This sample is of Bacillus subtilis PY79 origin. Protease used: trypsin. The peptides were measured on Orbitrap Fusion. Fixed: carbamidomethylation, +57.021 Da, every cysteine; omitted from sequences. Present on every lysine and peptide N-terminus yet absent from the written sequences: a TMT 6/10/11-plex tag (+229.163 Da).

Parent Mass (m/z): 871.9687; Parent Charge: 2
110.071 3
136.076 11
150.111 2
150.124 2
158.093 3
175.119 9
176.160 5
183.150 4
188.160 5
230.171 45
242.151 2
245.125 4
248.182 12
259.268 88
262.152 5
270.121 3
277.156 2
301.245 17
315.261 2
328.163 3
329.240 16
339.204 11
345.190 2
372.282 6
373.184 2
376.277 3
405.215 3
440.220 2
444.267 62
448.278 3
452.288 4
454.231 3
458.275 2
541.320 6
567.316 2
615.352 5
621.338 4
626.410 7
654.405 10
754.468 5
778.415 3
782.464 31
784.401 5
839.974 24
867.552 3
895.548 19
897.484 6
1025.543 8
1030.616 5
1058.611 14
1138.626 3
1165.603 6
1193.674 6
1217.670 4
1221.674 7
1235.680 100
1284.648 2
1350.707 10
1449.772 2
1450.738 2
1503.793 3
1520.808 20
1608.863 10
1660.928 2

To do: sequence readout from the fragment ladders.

With m/z 871.9687 and charge 2+, the precursor has a neutral mass of 1741.923 Da.

Here is the b series, read from the N-terminus and starting from a proton (1.007):
b1 329.240: +328.233 = V with the terminal +229.16
b2 444.267: +115.027 = D
b3 541.320: +97.053 = P
b4 654.405: +113.085 = L/I
b5 782.464: +128.059 = Q
b6 895.548: +113.084 = L/I
b7 1058.611: +163.063 = Y
b8 1221.674: +163.063 = Y
Subtracting water and the last b ion from MH+: 503.25 = an unassigned stretch

These steps get as far as VDPLQLYY<503.25>, leaving the gaps open. Any L could be I.

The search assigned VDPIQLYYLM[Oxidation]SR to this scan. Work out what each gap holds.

The gap of 503.25 is LM[Oxidation]SR, calculated 503.253.
Calculated mass 1741.928 Da; observed 1741.923 Da.

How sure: near certain, 99%
What each peak is: y(10)-CH4SO 1235.680 | b(2) 444.267 | intact tag 230.171 | b(5) 782.464 | precursor-CH4SO 2+ 839.974 | b(6) 895.548 | a(1) 301.245 | b(1) 329.240 | b(7) 1058.611 | int PIQ 339.204 | imm(Y) 136.076 | b(4) 654.405 | y(11)-CH4SO 1350.707 | y(1) 175.119 | y(8)-CH4SO 1025.543 | b(8) 1221.674 | a(4) 626.410 | a(8) 1193.674 | b(3) 541.320 | y(7)-CH4SO 897.484 | y(6)-CH4SO 784.401 | y(2) 262.152 | a(7) 1030.616 | int PIQLY 615.352 | a(5) 754.468 | int PIQL 452.288 | y(2)-NH3 245.125 | y(5)-CH4SO 621.338 | int QLY 405.215 | y(9)-CH4SO 1138.626 | a(6) 867.552 | y(1)-NH3 158.093 | int PIQLYY 778.415 | int DPIQ 454.231 | y(4)-CH4SO 458.275 | y(3)-CH4SO 345.190 | int LYY 440.220